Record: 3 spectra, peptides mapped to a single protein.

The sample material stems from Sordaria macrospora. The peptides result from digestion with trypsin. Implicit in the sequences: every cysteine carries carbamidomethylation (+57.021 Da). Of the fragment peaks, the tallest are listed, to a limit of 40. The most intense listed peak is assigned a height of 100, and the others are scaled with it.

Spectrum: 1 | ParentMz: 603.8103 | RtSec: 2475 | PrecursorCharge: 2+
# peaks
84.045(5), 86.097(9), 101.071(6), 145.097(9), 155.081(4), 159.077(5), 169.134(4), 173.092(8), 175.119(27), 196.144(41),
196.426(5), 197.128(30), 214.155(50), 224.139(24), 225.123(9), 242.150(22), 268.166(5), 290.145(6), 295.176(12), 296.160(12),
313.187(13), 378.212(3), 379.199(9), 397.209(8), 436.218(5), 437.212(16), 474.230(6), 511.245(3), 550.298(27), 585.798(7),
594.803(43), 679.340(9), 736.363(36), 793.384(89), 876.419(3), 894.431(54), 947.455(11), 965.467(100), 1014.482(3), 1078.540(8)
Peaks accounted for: immonium E-H2O = 84.045 | immonium L/I = 86.097 | a1 = 101.071 | internal AT-CO = 145.097 | internal AT-H2O = 155.081 | internal TG = 159.077 | internal AT = 173.092 | y1 = 175.119 | a2 = 214.155 | b2-H2O = 224.139 | b2-NH3 = 225.123 | b2 = 242.150 | y2 = 290.145 | b3-H2O = 295.176 | b3-NH3 = 296.160 | b3 = 313.187 | b4-NH3 = 397.209 | y3 = 437.212 | y9-H2O^2 = 474.230 | b6-NH3 = 511.245 | y4 = 550.298 | precursor-H2O^2 = 594.803 | y5 = 679.340 | y6 = 736.363 | y7 = 793.384 | y8-H2O = 876.419 | y8 = 894.431 | y9-H2O = 947.455 | y9 = 965.467 | b10-H2O = 1014.482
Candidate peptides: {"QLATGGELFDR": "99%"}

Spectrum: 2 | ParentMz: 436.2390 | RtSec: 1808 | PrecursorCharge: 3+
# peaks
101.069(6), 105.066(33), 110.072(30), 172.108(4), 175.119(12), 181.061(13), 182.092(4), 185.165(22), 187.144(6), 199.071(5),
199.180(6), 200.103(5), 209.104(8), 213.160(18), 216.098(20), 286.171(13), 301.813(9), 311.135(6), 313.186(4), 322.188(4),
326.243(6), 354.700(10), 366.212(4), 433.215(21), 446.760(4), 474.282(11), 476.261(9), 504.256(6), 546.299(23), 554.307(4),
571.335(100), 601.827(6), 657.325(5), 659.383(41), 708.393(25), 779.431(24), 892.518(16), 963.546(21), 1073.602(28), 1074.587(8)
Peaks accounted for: immonium Q = 101.069 | immonium H = 110.072 | internal QA-CO = 172.108 | y1 = 175.119 | b2-NH3 = 199.071 | internal QA = 200.103 | internal AH = 209.104 | b2 = 216.098 | y4^2 = 286.171 | internal QAL = 313.186 | internal LAH = 322.188 | y5^2 = 354.700 | y7^2 = 446.760 | y3 = 474.282 | y4-NH3 = 554.307 | y4 = 571.335 | y10-NH3^2 = 601.827 | y5 = 708.393 | y6 = 779.431 | y7 = 892.518 | y8 = 963.546 | y9-NH3 = 1074.587
Candidate peptides: {"SQQALAHPWLR": "99%"}

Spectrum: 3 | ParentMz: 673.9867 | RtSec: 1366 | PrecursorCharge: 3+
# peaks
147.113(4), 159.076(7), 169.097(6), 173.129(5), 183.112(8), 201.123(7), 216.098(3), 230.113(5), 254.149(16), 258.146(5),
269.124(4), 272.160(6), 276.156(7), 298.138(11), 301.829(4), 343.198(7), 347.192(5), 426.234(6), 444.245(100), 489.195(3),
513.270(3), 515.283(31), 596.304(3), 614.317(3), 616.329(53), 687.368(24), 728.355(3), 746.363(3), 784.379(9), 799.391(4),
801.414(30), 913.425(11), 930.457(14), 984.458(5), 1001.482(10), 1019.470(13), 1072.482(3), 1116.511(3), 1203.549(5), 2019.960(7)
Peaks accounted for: y1 = 147.113 | internal SA = 159.076 | internal AP = 169.097 | a2 = 173.129 | b2-H2O = 183.112 | b2 = 201.123 | internal TGG = 216.098 | internal SAA = 230.113 | b3-H2O = 254.149 | y5^2 = 258.146 | b3 = 272.160 | y2 = 276.156 | internal PAE = 298.138 | b4 = 343.198 | y3 = 347.192 | y4-H2O = 426.234 | y4 = 444.245 | b6-H2O = 513.270 | y5 = 515.283 | b7-H2O = 614.317 | y6 = 616.329 | y7 = 687.368 | b9-H2O = 728.355 | b9 = 746.363 | y8-NH3 = 784.379 | b10-H2O = 799.391 | y8 = 801.414 | y9-NH3 = 913.425 | y9 = 930.457 | y10-NH3 = 984.458 | y10 = 1001.482 | b12 = 1019.470 | b13-H2O = 1072.482 | y11 = 1116.511 | y12 = 1203.549
Candidate peptides: {"LSAASTTGGASDAENATAPAEK": "99%"}

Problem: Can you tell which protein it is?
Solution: calcium/calmodulin-dependent protein kinase (SMACR_04619, A0A8S9A796).

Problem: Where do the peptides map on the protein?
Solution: QLATGGELFDR (97-107), SQQALAHPWLR (269-279), LSAASTTGGASDAENATAPAEK (347-368).

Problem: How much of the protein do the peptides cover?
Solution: Of the 413 residues in the protein, the peptides cover 44, or 11%.